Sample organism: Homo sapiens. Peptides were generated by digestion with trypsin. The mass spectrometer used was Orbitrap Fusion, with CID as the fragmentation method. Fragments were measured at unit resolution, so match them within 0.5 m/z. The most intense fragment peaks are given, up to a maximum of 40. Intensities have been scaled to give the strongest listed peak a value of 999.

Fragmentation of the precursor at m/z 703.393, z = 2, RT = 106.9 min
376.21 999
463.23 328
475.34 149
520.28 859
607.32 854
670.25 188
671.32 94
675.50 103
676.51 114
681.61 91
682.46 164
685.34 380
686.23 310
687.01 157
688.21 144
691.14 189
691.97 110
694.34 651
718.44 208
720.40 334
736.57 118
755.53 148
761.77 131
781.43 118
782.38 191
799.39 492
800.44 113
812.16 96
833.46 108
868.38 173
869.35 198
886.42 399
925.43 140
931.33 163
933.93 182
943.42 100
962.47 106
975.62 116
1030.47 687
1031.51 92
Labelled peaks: 376.21 = y1 +K[TMT6plex], 463.23 = y2 +S, 520.28 = y3 +G, 607.32 = y4 +S, 720.40 = y5 +I, 833.46 = y6 +L, 962.47 = y7 +E, 799.39 = b7, 886.42 = b8 +S, 943.42 = b9 +G, 1030.47 = b10 +S, 781.43 = b7-H2O, 782.38 = b7-NH3, 868.38 = b8-H2O, 869.35 = b8-NH3, 925.43 = b9-H2O, 694.34 = parent-H2O 2+, 800.44 = b7 iso1, 1031.51 = b10 iso1
Potential peptides:
- NSLEELISGSK[TMT6plex], very strong
Chemical formula: C57[13C]4H105N14[15N]O22; Monoisotopic mass: 1404.7663 Da; Share of listed intensity explained: 67%; Bonds covered: 7 of 10; Stretches of unproven order: N1-E4